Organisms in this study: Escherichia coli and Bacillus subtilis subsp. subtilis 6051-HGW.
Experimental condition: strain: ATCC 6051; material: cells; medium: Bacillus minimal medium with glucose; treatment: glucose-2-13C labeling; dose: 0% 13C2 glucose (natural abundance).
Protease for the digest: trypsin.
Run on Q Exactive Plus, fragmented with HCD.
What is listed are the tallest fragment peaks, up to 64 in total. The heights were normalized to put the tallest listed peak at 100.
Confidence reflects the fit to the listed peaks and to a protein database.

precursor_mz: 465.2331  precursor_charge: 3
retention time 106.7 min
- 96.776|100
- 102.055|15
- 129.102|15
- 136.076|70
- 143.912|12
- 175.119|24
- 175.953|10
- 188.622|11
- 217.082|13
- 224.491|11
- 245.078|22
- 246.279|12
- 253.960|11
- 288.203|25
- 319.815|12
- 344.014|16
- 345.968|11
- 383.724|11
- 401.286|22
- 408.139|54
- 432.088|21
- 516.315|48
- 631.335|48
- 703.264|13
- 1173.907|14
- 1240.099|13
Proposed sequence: DEYIEIDDLLR [almost certain, 99%]
Precursor mass error: +0.1 ppm
Precursor neutral mass: 1392.677 Da
Stretches of unproven order: D1-E2, I4-I6
Interpreted peaks: imm E = 102.055 | imm Y = 136.076 | y1 = 175.119 | a2 = 217.082 | b2 = 245.078 | y2 = 288.203 | y3 = 401.286 | b3 = 408.139 | y4 = 516.315 | y5 = 631.335